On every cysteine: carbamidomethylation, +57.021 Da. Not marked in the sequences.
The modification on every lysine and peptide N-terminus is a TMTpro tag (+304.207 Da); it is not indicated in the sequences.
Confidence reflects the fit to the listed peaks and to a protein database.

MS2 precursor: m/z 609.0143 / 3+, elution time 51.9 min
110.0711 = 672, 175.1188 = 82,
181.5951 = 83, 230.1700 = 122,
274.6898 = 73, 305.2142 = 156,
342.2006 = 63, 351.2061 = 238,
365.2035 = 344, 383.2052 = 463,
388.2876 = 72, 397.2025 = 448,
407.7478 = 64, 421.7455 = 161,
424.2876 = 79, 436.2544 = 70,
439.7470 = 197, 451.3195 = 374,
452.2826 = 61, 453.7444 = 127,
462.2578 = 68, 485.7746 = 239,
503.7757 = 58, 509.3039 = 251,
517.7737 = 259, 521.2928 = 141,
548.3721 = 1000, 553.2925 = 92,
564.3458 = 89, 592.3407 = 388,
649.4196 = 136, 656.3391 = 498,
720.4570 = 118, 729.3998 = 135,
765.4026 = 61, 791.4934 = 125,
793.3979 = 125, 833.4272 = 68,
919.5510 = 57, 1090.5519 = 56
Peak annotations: 451.3195 (y1 +K), 548.3721 (y2 +P), 274.6898 (y2++), 649.4196 (y3 +T), 720.4570 (y4 +A), 791.4934 (y5 +A), 919.5510 (y6 +Q), 452.2826 (b1 +F), 509.3039 (b2 +G), 656.3391 (b3 +M[Oxidation]), 793.3979 (b4 +H), 397.2025 (b4++), 453.7444 (b5++ +L), 517.7737 (b6++ +Q), 553.2925 (b7++ +A), 592.3407 (b3-CH4SO), 729.3998 (b4-CH4SO), 424.2876 (a1), 765.4026 (a4), 110.0711 (immonium H), 305.2142 (cleaved tag)
Best match: FGM[Oxidation]HLQAATPK
Est. probability: 99%
Could also be: none close
PTMs: oxidation on M3 | Chemical formula: C70[13C]14H135N17[15N]4O21S | Precursor mass error: -0.1 ppm | Bond coverage: 10 of 10 | Protein: Ornithine transcarbamylase, mitochondrial (Otc, P11725) | Protein positions: 211-221 | Organism: Mus musculus | Observed mass: 1824.021 Da | Order not shown by the fragments: none

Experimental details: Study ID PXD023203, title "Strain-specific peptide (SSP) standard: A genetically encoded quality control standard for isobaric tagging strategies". The sample was prepared from Mus musculus. Sample conditions: material: liver; mixed channels: liver from 8 mouse strains (129S1/SvImJ, A/J, C57BL/6J, CAST/EiJ, NOD/ShiLtJ, NZO/HlLtJ, PWK/PhJ, WSB/EiJ). Peptides were produced with trypsin as the protease. Instrument = Orbitrap Eclipse; fragmentation = HCD.